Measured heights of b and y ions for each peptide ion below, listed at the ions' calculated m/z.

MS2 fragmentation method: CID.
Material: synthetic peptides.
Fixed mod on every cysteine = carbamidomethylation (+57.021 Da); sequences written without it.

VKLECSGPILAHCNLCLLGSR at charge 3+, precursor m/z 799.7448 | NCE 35
picco 319.172 int. 4.0 y3;
picco 341.255 int. 2.0 b3;
picco 432.257 int. 3.0 y4;
picco 470.297 int. 3.0 b4;
picco 545.341 int. 2.0 y5;
picco 549.305 int. 2.0 b10²⁺;
picco 584.823 int. 1.0 b11²⁺;
picco 615.298 int. 13.0 y10²⁺;
picco 630.328 int. 3.0 b5;
picco 650.816 int. 9.0 y11²⁺;
picco 653.353 int. 6.0 b12²⁺;
picco 705.371 int. 7.0 y6;
picco 707.358 int. 6.0 y12²⁺;
picco 717.360 int. 6.0 b6;
picco 733.368 int. 7.0 b13²⁺;
picco 763.900 int. 5.0 y13²⁺;
picco 774.381 int. 3.0 b7;
picco 790.390 int. 23.0 b14²⁺;
picco 812.427 int. 3.0 y14²⁺;
picco 818.455 int. 5.0 y7;
picco 840.937 int. 14.0 y15²⁺;
picco 846.932 int. 2.0 b15²⁺;
picco 871.434 int. 1.0 b8;
picco 884.453 int. 14.0 y16²⁺;
picco 926.947 int. 4.0 b16²⁺;
picco 932.498 int. 8.0 y8;
picco 964.469 int. 32.0 y17²⁺;
picco 983.489 int. 3.0 b17²⁺;
picco 984.518 int. 5.0 b9;
picco 1028.990 int. 35.0 y18²⁺;
picco 1040.031 int. 8.0 b18²⁺;
picco 1068.542 int. 3.0 b19²⁺;
picco 1085.532 int. 100.0 y19²⁺;
picco 1092.529 int. 17.0 y9;
picco 1097.602 int. 4.0 b10;
picco 1112.058 int. 2.0 b20²⁺;
picco 1168.639 int. 8.0 b11;
picco 1229.588 int. 8.0 y10;
picco 1300.625 int. 6.0 y11;
picco 1305.698 int. 1.0 b12;
picco 1413.709 int. 2.0 y12

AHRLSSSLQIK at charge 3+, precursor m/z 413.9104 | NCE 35
picco 130.602 int. 6.5 y2²⁺;
picco 147.113 int. 12.9 y1;
picco 183.106 int. 6.5 b3²⁺;
picco 209.103 int. 17.7 b2;
picco 239.648 int. 6.5 b4²⁺;
picco 251.173 int. 1.6 y4²⁺;
picco 260.197 int. 11.3 y2;
picco 283.164 int. 22.6 b5²⁺;
picco 294.689 int. 4.8 y5²⁺;
picco 326.680 int. 8.1 b6²⁺;
picco 338.205 int. 4.8 y6²⁺;
picco 365.204 int. 6.5 b3;
picco 370.196 int. 21.0 b7²⁺;
picco 381.721 int. 4.8 y7²⁺;
picco 388.255 int. 9.7 y3;
picco 426.738 int. 16.1 b8²⁺;
picco 478.288 int. 3.2 b4;
picco 490.767 int. 54.8 b9²⁺;
picco 501.340 int. 19.4 y4;
picco 516.314 int. 100.0 y9²⁺;
picco 547.309 int. 27.4 b10²⁺;
picco 565.320 int. 6.5 b5;
picco 584.844 int. 43.5 y10²⁺;
picco 588.372 int. 16.1 y5;
picco 652.353 int. 1.6 b6;
picco 675.404 int. 12.9 y6;
picco 739.385 int. 1.6 b7;
picco 762.436 int. 6.5 y7;
picco 852.469 int. 3.2 b8;
picco 875.520 int. 1.6 y8;
picco 980.527 int. 4.8 b9

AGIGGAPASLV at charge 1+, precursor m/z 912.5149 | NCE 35
picco 427.230 int. 4.0 b6;
picco 486.292 int. 100.0 y5;
picco 524.283 int. 2.0 b7;
picco 557.329 int. 5.0 y6;
picco 595.320 int. 14.0 b8;
picco 614.351 int. 2.0 y7;
picco 671.372 int. 12.0 y8;
picco 682.352 int. 23.0 b9;
picco 784.456 int. 7.0 y9;
picco 795.436 int. 74.0 b10;
picco 841.478 int. 2.0 y10

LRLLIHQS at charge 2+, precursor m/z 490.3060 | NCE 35
picco 234.108 int. 9.0 y2;
picco 248.684 int. 1.0 b4²⁺;
picco 270.192 int. 3.0 b2;
picco 371.167 int. 13.0 y3;
picco 373.755 int. 18.0 b6²⁺;
picco 383.277 int. 6.0 b3;
picco 433.764 int. 2.0 y7²⁺;
picco 437.785 int. 100.0 b7²⁺;
picco 484.251 int. 1.0 y4;
picco 496.361 int. 4.0 b4;
picco 609.445 int. 27.0 b5;
picco 710.420 int. 3.0 y6;
picco 746.504 int. 49.0 b6

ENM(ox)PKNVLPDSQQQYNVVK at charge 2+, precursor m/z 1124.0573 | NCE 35
picco 459.293 int. 3.0 y4;
picco 616.276 int. 1.5 b5;
picco 622.356 int. 3.0 y5;
picco 730.319 int. 3.0 b6;
picco 749.354 int. 1.5 b13²⁺;
picco 750.414 int. 4.5 y6;
picco 813.383 int. 3.0 b14²⁺;
picco 829.387 int. 7.6 b7;
picco 878.473 int. 12.1 y7;
picco 880.471 int. 3.0 y15²⁺;
picco 928.997 int. 28.8 y16²⁺;
picco 942.471 int. 15.1 b8;
picco 951.936 int. 1.5 b16²⁺;
picco 1001.470 int. 4.5 b17²⁺;
picco 1002.515 int. 9.1 y17²⁺;
picco 1006.532 int. 3.0 y8;
picco 1051.005 int. 6.1 b18²⁺;
picco 1059.536 int. 15.1 y18²⁺;
picco 1093.564 int. 89.4 y9;
picco 1154.551 int. 12.1 b10;
picco 1208.591 int. 3.0 y10;
picco 1305.643 int. 100.0 y11;
picco 1418.727 int. 34.8 y12;
picco 1517.796 int. 7.6 y13;
picco 1631.839 int. 10.6 y14;
picco 1856.986 int. 3.0 y16

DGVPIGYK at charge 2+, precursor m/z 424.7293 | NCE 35
picco 147.113 int. 1.0 y1;
picco 173.056 int. 3.0 b2;
picco 272.124 int. 25.0 b3;
picco 289.171 int. 18.0 y5²⁺;
picco 338.705 int. 3.0 y6²⁺;
picco 367.198 int. 4.0 y3;
picco 480.282 int. 2.0 y4;
picco 482.261 int. 2.0 b5;
picco 577.334 int. 100.0 y5;
picco 676.403 int. 4.0 y6;
picco 702.346 int. 1.0 b7